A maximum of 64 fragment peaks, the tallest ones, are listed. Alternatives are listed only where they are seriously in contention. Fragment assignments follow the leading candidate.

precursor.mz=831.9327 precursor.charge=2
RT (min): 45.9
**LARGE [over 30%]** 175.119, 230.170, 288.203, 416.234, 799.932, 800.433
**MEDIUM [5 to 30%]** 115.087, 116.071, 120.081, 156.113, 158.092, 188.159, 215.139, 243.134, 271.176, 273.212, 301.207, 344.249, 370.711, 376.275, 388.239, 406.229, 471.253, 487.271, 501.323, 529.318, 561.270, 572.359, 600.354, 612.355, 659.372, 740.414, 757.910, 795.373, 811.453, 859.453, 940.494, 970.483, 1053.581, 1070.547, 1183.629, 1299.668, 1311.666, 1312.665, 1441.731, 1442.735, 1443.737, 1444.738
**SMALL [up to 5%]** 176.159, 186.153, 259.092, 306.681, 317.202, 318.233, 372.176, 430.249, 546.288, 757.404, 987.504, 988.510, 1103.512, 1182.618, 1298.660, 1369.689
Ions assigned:
175.119	y1
288.203	y2
546.288	y4
659.372	y5
859.453	y7
987.504	y8
301.207	b1
416.234	b2
529.318	b3
158.092	y1-NH3
271.176	y2-NH3
970.483	y8-NH3
1070.547	y9-CH4SO
1183.629	y10-CH4SO
1298.660	y11-CH4SO
612.355	b4-CH4SO
740.414	b5-CH4SO
811.453	b6-CH4SO
940.494	b7-CH4SO
1053.581	b8-CH4SO
1182.618	b9-CH4SO
1311.666	b10-CH4SO
273.212	a1
388.239	a2
501.323	a3
799.932	p-CH4SO++
372.176	int(EIE)
230.170	tag ion
800.433	p-CH4SO++ isotope
988.510	y8 isotope
1299.668	y11-CH4SO isotope
1312.665	b10-CH4SO isotope
Candidate peptides:
1. (tmt)-AN(deam)LM(ox)QAEIEELR (almost certain)
Modifications: a TMT 6/10/11-plex tag on the N-terminus, deamidation on N2 and oxidation on M4 | Chemical formula: C67[13C]4H120N17[15N]O25S | Calculated monoisotopic mass: 1661.8497 Da | Precursor mass error: +0.7 ppm | Intensity explained: 76% | Protein: Myosin-4 (Myh4, Q5SX39) | Neutral mass: 1661.851 Da

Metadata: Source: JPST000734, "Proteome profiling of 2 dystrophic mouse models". Source organism: Mus musculus. Recorded for this sample: strain: C57BL/6 background; material: tibialis anterior muscle; health: mixed: healthy and Duchenne muscular dystrophy models; time: 16 weeks of age; multiplexed genotypes: wild type, mdx, mdx52 (3 mice each); fraction: IEF fraction 12. The proteins underwent trypsin digestion. Mass spectrometer Q Exactive, fragmentation HCD.